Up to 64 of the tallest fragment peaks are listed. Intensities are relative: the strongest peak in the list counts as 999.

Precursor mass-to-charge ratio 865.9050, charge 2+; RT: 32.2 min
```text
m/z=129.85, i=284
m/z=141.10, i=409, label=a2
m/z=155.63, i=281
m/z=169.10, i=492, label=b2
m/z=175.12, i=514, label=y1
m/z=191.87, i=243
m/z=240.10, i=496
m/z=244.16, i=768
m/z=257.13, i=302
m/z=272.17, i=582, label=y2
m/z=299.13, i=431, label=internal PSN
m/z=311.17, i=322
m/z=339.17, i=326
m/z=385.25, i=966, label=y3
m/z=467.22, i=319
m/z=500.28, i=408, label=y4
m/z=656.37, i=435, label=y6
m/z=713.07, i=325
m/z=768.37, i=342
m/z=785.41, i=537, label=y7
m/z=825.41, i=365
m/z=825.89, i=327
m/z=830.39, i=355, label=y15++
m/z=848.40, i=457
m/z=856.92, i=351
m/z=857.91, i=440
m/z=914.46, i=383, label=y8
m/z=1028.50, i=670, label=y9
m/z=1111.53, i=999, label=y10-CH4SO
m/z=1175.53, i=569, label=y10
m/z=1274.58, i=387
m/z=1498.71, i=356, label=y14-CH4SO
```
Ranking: {"APSNSVM(+15.99)NEEGVDLPR": 0.99}
PTMs: oxidation on M7 | Mass error: +0.8 ppm | Matched intensity: 56% | Cleavages seen: 11 of 15 | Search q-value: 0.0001 | Precursor neutral mass: 1729.795 Da | Residues whose order the peaks leave open: S3-V6, G11-V12

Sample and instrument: Species sampled: Arabidopsis thaliana. Digestion: trypsin. Spectra were acquired by HCD fragmentation; the instrument was Orbitrap Exploris 480.